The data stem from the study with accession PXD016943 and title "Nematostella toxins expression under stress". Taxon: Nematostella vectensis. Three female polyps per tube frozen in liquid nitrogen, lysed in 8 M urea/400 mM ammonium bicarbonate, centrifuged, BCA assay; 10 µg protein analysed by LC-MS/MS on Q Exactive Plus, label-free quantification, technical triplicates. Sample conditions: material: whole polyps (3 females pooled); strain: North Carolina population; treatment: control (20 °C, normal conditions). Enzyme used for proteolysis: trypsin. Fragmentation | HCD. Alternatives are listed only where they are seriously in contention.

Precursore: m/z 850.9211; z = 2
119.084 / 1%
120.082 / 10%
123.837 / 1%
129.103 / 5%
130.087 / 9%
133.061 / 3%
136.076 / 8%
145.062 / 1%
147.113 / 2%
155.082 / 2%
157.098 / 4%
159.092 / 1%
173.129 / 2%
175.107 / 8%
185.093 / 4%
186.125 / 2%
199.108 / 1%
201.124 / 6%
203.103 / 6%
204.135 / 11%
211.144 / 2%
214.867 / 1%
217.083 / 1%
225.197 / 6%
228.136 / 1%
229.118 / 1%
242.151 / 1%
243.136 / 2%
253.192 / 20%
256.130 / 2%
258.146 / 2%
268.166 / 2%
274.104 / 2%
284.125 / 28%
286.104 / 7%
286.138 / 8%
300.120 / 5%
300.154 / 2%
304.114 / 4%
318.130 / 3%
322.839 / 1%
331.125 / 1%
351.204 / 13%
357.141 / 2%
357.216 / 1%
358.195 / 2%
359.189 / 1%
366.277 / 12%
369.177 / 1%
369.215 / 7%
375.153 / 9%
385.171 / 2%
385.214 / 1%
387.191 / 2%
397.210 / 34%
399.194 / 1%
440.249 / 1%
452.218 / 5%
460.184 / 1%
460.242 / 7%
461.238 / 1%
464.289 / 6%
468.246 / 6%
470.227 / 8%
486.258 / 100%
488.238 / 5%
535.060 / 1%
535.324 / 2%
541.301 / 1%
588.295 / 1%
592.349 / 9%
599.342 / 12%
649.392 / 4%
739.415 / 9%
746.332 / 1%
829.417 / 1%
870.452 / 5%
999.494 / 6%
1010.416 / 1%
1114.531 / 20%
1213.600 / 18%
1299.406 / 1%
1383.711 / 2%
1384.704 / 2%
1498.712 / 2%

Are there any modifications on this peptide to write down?
No reportable modification.

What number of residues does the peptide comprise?
The peptide has 16 residues.

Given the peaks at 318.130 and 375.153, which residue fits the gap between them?
The distance between the peaks is 57.023, which fits the residue mass of glycine (G), 57.021.

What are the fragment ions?
120.08 is imm(F) | 129.10 is y1-H2O | 130.09 is y1-NH3 | 147.11 is y1 | 175.11 is a2 | 185.09 is b2-H2O | 186.13 is y2-H2O | 203.10 is b2 | 204.14 is y2 | 242.15 is int. GAL | 274.10 is int. TDG | 286.14 is int. DGL | 300.12 is b3-H2O | 318.13 is b3 | 351.20 is y3 | 357.14 is b4-H2O | 375.15 is b4 | 387.19 is int. TDGL | 460.24 is a5 | 464.29 is y4 | 470.23 is b5-H2O | 488.24 is b5 | 535.32 is y5 | 592.35 is y6 | 739.42 is y7 | 870.45 is y8 | 999.49 is y9 | 1114.53 is y10 | 1213.60 is y11 | 1383.71 is y13 | 1384.70 is y13 isotope | 1498.71 is y14

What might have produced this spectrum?
TTDGLVDEMFGALFGK
Confidence: 0.99
Competing matches: none in contention